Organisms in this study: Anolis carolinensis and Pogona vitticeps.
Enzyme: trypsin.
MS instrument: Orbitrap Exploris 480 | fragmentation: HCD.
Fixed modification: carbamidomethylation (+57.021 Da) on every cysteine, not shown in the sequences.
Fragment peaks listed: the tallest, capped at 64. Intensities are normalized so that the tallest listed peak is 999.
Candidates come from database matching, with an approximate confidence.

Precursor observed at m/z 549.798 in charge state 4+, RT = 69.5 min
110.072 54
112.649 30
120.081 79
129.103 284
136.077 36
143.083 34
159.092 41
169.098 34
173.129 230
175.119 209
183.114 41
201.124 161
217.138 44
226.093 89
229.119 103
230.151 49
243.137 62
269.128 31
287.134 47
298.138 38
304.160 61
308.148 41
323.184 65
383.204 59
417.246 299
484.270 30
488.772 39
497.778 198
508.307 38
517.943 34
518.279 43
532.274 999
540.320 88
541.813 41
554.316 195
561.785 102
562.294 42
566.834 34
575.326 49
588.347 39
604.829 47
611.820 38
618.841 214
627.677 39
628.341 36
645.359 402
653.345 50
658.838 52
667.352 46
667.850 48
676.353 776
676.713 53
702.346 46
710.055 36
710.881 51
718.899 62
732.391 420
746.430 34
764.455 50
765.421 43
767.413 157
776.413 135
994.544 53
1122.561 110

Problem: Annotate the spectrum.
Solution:
ion	m/z
y1	175.119
y2	304.160
y3	417.246
y4	532.274
y5	645.359
y5^2	323.184
y6	732.391
b2	230.151
b6	764.455
b8	994.544
b8^2	497.778
b9^2	554.316
b10^2	618.841
b11^2	676.353
b13^2	776.413
b13^3	517.943
y2-NH3	287.134
b8-H2O^2	488.772
b11-H2O^2	667.352
b13-H2O^2	767.413
int(LS-CO)	173.129
int(LS-H2O)	183.114
int(LS)	201.124
int(DL)	229.119
int(EI)	243.137
imm(H)	110.072
b13^3 13C	518.279
b11-H2O^2 13C	667.850

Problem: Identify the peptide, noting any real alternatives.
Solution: TKHRLQTEIEDLSIDLER
P(correct): 0.98
Competing matches: none found

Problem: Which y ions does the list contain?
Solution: y1, y2, y3, y4, y5 and y6.

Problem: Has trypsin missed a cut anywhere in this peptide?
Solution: 2 found, after K2 and R4.